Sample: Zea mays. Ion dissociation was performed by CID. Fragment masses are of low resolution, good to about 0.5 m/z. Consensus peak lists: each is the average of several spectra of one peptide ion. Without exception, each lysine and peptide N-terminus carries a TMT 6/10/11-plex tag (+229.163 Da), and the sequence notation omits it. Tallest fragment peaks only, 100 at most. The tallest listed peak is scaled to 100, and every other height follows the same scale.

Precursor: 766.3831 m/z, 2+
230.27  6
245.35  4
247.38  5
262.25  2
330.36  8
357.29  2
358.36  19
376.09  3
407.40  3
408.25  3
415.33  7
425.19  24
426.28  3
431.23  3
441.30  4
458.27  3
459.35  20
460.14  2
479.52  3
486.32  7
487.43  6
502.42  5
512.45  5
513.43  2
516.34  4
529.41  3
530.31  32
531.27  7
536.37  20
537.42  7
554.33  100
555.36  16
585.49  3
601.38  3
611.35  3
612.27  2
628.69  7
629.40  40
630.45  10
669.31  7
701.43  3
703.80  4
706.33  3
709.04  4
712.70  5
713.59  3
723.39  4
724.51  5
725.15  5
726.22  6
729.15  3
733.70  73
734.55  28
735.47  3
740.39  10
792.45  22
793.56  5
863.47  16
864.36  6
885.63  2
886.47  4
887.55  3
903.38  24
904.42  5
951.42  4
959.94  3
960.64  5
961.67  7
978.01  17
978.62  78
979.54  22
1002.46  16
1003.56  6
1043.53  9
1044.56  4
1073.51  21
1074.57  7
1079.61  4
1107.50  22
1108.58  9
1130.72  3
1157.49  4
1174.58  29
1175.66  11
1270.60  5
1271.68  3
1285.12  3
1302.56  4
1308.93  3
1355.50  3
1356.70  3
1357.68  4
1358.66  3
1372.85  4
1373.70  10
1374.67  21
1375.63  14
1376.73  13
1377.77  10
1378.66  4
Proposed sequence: QTAVYADEYSR
Posterior probability: 99%
Could also be: none in contention
PTMs: only the fixed ones
Elemental formula: C64[13C]4H103N16[15N]O23
Monoisotopic mass: 1530.7517 Da
Bonds covered: 10 of 10
Residues whose order the peaks leave open: none
Labelled peaks: 262.25 y(2), 358.36 b(1), 408.25 y(3)-17, 425.19 y(3), 426.28 y(3) iso1, 431.23 a(2), 441.30 b(2)-18, 459.35 b(2), 502.42 a(3), 530.31 b(3), 531.27 b(3) iso1, 554.33 y(4), 555.36 y(4) iso1, 601.38 a(4), 611.35 b(4)-18, 629.40 b(4), 630.45 b(4) iso1, 669.31 y(5), 723.39 y(6)-17, 740.39 y(6), 792.45 b(5), 793.56 b(5) iso1, 863.47 b(6), 864.36 b(6) iso1, 903.38 y(7), 904.42 y(7) iso1, 978.62 b(7), 979.54 b(7) iso1, 1002.46 y(8), 1003.56 y(8) iso1, 1073.51 y(9), 1074.57 y(9) iso1, 1079.61 a(8), 1107.50 b(8), 1108.58 b(8) iso1, 1157.49 y(10)-17, 1174.58 y(10), 1175.66 y(10) iso1, 1270.60 b(9), 1271.68 b(9) iso1, 1357.68 b(10), 1358.66 b(10) iso1